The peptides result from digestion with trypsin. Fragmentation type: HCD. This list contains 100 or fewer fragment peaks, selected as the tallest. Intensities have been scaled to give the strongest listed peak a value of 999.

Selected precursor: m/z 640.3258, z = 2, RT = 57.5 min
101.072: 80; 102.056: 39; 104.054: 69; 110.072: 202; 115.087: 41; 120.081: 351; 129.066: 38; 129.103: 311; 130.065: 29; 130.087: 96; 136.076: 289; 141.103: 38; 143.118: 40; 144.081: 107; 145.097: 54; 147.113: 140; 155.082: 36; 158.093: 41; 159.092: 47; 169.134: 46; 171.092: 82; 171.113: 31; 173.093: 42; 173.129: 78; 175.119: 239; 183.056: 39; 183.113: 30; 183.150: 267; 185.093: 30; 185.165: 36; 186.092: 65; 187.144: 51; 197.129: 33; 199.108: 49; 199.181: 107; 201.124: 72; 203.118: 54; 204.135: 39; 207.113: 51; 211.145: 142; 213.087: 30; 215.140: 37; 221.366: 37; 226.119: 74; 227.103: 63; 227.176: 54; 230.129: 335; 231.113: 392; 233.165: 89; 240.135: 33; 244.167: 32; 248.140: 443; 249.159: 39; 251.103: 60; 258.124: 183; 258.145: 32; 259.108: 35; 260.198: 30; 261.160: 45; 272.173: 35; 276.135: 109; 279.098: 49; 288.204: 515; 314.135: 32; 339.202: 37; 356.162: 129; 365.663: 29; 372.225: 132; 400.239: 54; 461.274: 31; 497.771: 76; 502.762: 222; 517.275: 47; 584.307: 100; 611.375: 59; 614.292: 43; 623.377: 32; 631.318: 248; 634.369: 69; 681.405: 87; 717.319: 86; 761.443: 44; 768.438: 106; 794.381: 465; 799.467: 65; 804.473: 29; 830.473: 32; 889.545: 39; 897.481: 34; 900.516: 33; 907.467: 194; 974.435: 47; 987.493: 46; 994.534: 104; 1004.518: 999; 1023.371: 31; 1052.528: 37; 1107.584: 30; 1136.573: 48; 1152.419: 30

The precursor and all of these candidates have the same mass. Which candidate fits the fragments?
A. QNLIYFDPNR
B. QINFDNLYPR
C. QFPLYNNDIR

(C)

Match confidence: confident
Peak assignments: 101.072: a1; 120.081: imm(F); 136.076: imm(Y); 158.093: y1-NH3; 175.119: y1; 183.150: int(PL-CO); 211.145: int(PL); 248.140: a2; 258.124: b2-H2O; 259.108: b2-NH3; 276.135: b2; 288.204: y2; 356.162: b3-NH3; 502.762: y8²⁺; 517.275: y4; 614.292: y5-NH3; 631.318: y5; 717.319: int(PLYNND); 794.381: y6; 907.467: y7; 974.435: b8-H2O; 987.493: y8-NH3; 1004.518: y8